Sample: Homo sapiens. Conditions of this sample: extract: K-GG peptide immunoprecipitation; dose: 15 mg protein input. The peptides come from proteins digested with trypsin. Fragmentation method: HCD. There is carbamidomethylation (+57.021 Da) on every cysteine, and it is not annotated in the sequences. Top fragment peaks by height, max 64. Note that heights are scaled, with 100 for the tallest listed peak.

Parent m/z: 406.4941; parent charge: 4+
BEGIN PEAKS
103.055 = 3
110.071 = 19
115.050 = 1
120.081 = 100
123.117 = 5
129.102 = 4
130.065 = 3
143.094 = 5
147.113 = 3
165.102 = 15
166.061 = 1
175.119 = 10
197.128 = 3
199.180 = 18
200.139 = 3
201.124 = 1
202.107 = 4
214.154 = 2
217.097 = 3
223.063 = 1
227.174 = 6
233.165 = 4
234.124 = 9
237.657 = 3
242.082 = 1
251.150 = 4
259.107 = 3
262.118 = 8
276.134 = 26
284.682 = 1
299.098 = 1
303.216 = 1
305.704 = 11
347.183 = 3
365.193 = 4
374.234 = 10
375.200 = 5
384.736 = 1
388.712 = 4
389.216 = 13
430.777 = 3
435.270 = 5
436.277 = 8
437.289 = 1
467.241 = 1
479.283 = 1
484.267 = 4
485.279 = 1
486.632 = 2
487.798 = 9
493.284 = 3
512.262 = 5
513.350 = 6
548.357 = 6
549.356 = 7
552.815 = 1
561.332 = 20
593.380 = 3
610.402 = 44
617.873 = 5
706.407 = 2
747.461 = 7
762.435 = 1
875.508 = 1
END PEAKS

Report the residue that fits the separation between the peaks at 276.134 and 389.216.
The interval measures 113.082 and matches leucine or isoleucine (L/I), residue mass 113.084.

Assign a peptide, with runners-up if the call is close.
#1 FQIIFNIHPPLKR | 0.99

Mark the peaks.
175.119 [y_1]; 303.216 [y_2]; 513.350 [y_4]; 610.402 [y_5]; 305.704 [y_5^2]; 747.461 [y_6]; 374.234 [y_6^2]; 430.777 [y_7^2]; 487.798 [y_8^2]; 561.332 [y_9^2]; 617.873 [y_10^2]; 276.134 [b_2]; 389.216 [b_3]; 200.139 [y_3-17^2]; 593.380 [y_5-17]; 479.283 [y_8-17^2]; 552.815 [y_9-17^2]; 259.107 [b_2-17]; 485.279 [b_4-17]; 199.180 [int. II-28]; 227.174 [int. II]; 234.124 [int. FN-28]; 251.150 [int. IH]; 262.118 [int. FN]; 365.193 [int. NIH]; 375.200 [int. IFN]; 512.262 [int. FNIH]; 110.071 [immonium H]; 120.081 [immonium F]